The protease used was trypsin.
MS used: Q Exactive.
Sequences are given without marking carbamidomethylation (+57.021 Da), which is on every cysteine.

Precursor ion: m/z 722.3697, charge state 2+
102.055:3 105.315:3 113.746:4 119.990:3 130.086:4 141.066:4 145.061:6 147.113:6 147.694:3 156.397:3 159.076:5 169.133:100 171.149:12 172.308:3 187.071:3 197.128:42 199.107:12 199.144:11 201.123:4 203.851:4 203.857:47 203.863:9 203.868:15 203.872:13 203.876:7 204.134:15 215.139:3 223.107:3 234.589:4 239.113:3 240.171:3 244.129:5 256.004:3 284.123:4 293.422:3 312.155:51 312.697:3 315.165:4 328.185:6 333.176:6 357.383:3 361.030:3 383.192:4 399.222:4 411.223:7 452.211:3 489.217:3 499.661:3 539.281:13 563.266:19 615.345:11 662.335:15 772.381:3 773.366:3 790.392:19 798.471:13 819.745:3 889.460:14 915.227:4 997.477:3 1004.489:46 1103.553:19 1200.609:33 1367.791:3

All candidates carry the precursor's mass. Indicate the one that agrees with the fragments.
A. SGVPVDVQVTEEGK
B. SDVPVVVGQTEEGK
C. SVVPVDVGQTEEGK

Answer: A

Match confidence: confident
Ion assignments:
147.113: y1
204.134: y2
333.176: y3
563.266: y5
662.335: y6
790.392: y7
889.460: y8
1004.489: y9
1103.553: y10
1200.609: y11
145.061: b2
244.129: b3
130.086: y1-NH3
315.165: y3-H2O
772.381: y7-H2O
773.366: y7-NH3
312.155: int. PVD
411.223: int. VPVD
539.281: int. PVDVQ
102.055: immonium E